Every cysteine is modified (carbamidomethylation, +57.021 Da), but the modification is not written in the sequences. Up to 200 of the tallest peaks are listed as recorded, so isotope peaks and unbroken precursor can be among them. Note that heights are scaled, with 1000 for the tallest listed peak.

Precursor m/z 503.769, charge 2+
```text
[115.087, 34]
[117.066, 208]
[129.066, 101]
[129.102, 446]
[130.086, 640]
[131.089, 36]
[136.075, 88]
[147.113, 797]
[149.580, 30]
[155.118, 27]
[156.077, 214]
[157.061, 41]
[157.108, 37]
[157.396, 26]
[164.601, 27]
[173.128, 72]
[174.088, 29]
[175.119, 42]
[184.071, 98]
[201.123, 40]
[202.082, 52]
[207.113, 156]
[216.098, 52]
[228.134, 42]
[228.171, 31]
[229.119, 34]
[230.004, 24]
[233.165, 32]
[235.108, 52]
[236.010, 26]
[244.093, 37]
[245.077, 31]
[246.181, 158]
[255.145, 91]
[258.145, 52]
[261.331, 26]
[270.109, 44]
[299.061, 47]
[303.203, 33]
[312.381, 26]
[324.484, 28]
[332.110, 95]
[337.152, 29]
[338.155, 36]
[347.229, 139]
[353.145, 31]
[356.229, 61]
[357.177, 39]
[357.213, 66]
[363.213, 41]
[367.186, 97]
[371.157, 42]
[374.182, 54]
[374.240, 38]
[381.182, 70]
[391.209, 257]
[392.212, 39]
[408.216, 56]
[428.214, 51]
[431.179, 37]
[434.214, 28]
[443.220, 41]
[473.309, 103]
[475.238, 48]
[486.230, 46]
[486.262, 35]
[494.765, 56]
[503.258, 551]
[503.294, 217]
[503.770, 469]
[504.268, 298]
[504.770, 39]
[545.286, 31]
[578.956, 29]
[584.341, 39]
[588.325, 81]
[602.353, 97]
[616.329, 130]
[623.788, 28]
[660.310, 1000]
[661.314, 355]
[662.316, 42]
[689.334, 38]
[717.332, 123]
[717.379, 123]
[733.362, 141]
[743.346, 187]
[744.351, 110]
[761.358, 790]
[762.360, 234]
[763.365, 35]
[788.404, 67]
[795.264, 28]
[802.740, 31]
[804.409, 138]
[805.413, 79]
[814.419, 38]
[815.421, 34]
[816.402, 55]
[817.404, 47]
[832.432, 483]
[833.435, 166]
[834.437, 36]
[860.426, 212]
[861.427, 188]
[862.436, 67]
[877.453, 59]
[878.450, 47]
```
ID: AYRPGDTVK (0.99)
Matched intensity: 65% | Bond coverage: 6 of 8
What each peak is: [(129.102, "y1-H2O"), (130.086, "y1-NH3"), (131.089, "y1-NH3 iso1"), (136.075, "immonium Y"), (147.113, "y1"), (173.128, "internal TV-CO"), (201.123, "internal TV"), (207.113, "a2"), (228.171, "y2-H2O"), (235.108, "b2"), (246.181, "y2"), (270.109, "internal PGD"), (347.229, "y3"), (363.213, "a3"), (371.157, "internal PGDT"), (374.182, "b3-NH3"), (381.182, "b7++"), (391.209, "b3"), (392.212, "b3 iso1"), (494.765, "precursor-H2O++"), (503.770, "precursor++"), (504.268, "precursor++ iso1"), (504.770, "precursor++ iso2"), (545.286, "b5"), (616.329, "y6"), (660.310, "b6"), (661.314, "b6 iso1"), (662.316, "b6 iso2"), (733.362, "a7"), (743.346, "b7-H2O"), (744.351, "b7-H2O iso1"), (761.358, "b7"), (762.360, "b7 iso1"), (763.365, "b7 iso2"), (832.432, "a8"), (833.435, "a8 iso1"), (834.437, "a8 iso2"), (860.426, "b8"), (861.427, "b8 iso1"), (862.436, "b8 iso2")]

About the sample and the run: Enzyme used for proteolysis: trypsin. Source instrument: Q Exactive.